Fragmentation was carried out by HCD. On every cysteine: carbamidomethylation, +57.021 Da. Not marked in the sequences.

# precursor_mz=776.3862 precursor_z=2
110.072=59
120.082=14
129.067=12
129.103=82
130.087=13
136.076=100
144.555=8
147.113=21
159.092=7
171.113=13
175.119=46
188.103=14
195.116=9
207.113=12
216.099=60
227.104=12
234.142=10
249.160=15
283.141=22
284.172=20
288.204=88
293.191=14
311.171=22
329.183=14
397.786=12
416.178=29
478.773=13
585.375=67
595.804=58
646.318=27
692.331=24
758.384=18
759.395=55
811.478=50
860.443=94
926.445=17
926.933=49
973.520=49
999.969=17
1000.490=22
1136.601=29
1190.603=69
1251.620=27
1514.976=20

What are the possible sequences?
DGKDYLTLNEDLR
Confidence in the match: 0.99
Competing matches: none

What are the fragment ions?
y1 (175.119), y2 (288.204), y5 (646.318), y6 (759.395), y7 (860.443), y8 (973.520), y9 (1136.601), y10 (1251.620), b4 (416.178), b6 (692.331), b3-H2O (283.141), int TLN-H2O (311.171), int TLN (329.183), Y immonium (136.076)

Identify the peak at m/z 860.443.
The ion observed at m/z 860.443 is y7. It represents the last 7 residues (TLNEDLR), charge 1+.

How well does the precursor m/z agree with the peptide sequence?
We calculate m/z 776.3861, so the error is +0.1 ppm.

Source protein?
HLA class I histocompatibility antigen, alpha chain E (HLA-E, P13747), residues 140 to 152.